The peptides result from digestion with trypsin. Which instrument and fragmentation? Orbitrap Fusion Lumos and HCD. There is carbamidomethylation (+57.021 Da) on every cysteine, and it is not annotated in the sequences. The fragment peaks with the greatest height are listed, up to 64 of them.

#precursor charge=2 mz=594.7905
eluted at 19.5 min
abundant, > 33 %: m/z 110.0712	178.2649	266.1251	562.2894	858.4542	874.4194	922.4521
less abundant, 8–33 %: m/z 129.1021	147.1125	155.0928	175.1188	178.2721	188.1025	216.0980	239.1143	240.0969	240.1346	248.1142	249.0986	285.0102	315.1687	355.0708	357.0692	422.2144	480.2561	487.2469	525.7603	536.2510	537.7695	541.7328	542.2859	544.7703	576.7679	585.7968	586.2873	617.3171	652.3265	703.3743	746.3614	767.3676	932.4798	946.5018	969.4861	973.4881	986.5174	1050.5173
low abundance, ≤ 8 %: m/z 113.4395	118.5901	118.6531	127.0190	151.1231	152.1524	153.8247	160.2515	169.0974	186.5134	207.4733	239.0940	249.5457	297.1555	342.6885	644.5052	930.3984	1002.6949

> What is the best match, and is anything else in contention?
- NTVQEHSAFR	confident

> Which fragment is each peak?
imm H 110.0712
y1 175.1188
a2 188.1025
b2 216.0980
b3-H2O 297.1555
b3 315.1687
y4 480.2561
y8++ 487.2469
y9++ 537.7695
precursor-NH3++ 586.2873
y5 617.3171
y6 746.3614
y7 874.4194
y8 973.4881

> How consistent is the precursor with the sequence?
By calculation the m/z is 594.7914, which means an error of -1.6 ppm.